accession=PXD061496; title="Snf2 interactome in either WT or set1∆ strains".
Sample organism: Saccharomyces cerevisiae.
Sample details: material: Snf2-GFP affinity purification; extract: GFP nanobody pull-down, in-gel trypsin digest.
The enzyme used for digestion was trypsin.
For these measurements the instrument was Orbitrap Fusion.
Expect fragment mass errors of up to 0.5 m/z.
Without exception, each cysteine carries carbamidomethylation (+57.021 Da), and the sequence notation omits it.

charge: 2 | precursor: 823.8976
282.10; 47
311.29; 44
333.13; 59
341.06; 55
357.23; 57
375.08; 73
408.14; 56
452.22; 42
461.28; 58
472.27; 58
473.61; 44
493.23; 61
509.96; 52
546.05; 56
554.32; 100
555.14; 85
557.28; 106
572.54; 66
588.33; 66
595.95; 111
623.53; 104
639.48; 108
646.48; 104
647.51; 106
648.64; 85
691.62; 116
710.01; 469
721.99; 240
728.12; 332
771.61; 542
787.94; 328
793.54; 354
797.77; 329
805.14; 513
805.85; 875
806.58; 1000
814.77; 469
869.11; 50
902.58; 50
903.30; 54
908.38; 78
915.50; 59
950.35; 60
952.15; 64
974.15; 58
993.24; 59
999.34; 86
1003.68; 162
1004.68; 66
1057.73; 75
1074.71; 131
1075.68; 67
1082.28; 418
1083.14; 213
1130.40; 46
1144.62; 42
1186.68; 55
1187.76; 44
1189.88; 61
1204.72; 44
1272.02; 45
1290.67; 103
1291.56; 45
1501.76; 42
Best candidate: NT[Formyl]ISEAGDKLEQADK - 20%; alternatively [Formyl]-NTISEAGDKLEQADK - 15%
Localization is not certain.
Fragment ions under the best match: 333.13 is y(3) | 357.23 is b(3) | 461.28 is y(4) | 572.54 is y(5)-H2O | 814.77 is precursor-H2O²⁺ | 1003.68 is y(9) | 1004.68 is y(9) M+1 | 1074.71 is y(10) | 1075.68 is y(10) M+1 | 1290.67 is y(12) | 1291.56 is y(12) M+1